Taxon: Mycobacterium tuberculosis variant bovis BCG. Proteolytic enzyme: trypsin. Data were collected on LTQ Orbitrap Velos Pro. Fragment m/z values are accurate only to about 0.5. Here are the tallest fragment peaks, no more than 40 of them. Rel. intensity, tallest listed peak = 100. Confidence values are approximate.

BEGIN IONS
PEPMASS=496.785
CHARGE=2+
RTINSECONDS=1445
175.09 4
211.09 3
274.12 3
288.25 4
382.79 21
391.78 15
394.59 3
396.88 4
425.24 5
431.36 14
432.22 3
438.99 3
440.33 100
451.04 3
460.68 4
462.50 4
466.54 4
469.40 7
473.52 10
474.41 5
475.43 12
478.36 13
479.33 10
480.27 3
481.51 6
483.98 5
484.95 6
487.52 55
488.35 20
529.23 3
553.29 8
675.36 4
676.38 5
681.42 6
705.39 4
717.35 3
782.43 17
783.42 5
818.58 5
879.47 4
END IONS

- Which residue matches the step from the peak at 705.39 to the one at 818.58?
  The residue mass of leucine or isoleucine (L/I) is 113.08, which matches the gap of 113.19.

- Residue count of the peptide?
  8 residues in total.

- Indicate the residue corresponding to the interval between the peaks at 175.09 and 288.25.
  Delta = 113.16; match: leucine or isoleucine (L/I) (residue mass 113.08).

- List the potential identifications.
  IPTQQHIR [99%]

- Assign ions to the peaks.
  {"y1+": 175.09, "y2+": 288.25, "y3+": 425.24, "y4+": 553.29, "y5+": 681.42, "y6+": 782.43, "y6++": 391.78, "y7+": 879.47, "b2+": 211.09, "b4+": 440.33, "b6+": 705.39, "b7+": 818.58, "y6-H2O++": 382.79, "y7-H2O++": 431.36, "p-H2O++": 487.52, "y6+ isotope": 783.42}

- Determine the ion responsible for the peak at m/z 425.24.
  That's y3+ at m/z 425.24, in other words the last 3 residues (HIR), charge 1+.